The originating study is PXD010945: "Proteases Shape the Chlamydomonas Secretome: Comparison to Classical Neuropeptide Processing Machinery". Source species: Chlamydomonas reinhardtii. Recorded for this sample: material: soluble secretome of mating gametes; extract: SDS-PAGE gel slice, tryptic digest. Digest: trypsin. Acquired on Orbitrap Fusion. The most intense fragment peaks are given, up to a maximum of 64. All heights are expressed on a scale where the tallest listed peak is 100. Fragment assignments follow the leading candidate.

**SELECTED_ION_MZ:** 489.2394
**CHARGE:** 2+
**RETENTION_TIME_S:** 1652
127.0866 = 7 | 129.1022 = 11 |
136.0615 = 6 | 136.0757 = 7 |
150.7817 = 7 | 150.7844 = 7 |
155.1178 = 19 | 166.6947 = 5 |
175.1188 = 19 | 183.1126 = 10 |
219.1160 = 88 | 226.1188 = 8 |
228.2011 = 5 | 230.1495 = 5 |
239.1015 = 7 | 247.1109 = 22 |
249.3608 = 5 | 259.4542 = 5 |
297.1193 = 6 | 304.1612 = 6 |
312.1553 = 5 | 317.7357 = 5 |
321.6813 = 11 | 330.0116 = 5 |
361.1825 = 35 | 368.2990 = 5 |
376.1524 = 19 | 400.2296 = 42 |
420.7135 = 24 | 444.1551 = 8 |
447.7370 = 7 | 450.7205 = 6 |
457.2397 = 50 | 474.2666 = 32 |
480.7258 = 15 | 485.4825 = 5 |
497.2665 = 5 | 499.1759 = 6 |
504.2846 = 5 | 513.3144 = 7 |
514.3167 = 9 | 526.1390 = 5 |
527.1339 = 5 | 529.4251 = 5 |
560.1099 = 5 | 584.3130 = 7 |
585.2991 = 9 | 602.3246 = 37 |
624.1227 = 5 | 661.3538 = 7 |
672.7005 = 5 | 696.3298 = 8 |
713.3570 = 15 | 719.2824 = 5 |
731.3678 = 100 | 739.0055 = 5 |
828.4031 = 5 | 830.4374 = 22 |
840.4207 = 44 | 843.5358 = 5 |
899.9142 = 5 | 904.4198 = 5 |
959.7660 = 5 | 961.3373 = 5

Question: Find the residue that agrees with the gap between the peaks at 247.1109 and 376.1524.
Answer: The peaks are 129.0415 apart, matching glutamate (E) with residue mass 129.0426.

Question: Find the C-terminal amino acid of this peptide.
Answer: That is arginine (R).

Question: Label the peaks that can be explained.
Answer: 175.1188 y(1) +R, 304.1612 y(2) +E, 361.1825 y(3) +G, 474.2666 y(4) +L, 602.3246 y(5) +Q, 731.3678 y(6) +E, 830.4374 y(7) +V, 247.1109 b(2) +M[Oxidation]V, 376.1524 b(3) +E, 457.2397 y(4)-NH3, 584.3130 y(5)-H2O, 585.2991 y(5)-NH3, 713.3570 y(6)-H2O, 183.1126 b(2)-CH4SO, 312.1553 b(3)-CH4SO, 219.1160 a(2), 480.7258 p-NH3(2+)

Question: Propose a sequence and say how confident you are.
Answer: M[Oxidation]VEQLGER (high, 99%)

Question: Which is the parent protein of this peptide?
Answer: peptidylprolyl isomerase (CHLRE_01g001750v5, A8JD56), residues 407 to 414.

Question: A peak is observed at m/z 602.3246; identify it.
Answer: The ion y(5) gives the peak at m/z 602.3246; it corresponds to the last 5 residues (QLGER), charge 1+.